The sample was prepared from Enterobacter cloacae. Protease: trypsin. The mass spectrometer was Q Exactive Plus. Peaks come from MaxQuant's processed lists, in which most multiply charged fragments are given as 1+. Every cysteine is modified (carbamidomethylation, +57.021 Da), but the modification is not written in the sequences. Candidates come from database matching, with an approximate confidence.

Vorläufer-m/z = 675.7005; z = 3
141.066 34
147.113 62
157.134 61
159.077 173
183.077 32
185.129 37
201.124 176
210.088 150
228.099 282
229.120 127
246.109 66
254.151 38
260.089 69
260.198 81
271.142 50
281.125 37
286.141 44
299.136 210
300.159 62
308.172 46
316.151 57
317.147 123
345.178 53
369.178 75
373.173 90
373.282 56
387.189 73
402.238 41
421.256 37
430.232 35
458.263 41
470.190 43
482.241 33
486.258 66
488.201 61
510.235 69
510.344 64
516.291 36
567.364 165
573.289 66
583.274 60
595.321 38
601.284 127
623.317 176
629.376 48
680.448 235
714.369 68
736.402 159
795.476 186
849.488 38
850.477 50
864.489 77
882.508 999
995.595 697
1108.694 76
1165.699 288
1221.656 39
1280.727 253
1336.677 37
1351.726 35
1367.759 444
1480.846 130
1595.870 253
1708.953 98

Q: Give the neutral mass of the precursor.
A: 2024.080 Da, found by subtracting 1.00728 from the m/z and multiplying the difference by 3.

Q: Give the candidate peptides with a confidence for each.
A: {"ASSAIDLSDGLISDLGHILK": "99%"}

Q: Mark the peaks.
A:
141.066: b2-H2O
147.113: y1
157.134: int AI-CO
159.077: b2
185.129: int AI
201.124: int LS
228.099: b3-H2O
229.120: int ID
246.109: b3
260.089: int SDG
260.198: y2
286.141: int DGL
299.136: b4-H2O
300.159: int AID
308.172: int LGH
316.151: int DLS
317.147: b4
373.173: int LSDG
373.282: y3
387.189: int SAID
402.238: a5
421.256: int LGHI
430.232: b5
510.344: y4
567.364: y5
680.448: y6
795.476: y7
864.489: y8-H2O
882.508: y8
995.595: y9
1165.699: y11
1280.727: y12
1367.759: y13
1480.846: y14
1595.870: y15
1708.953: y16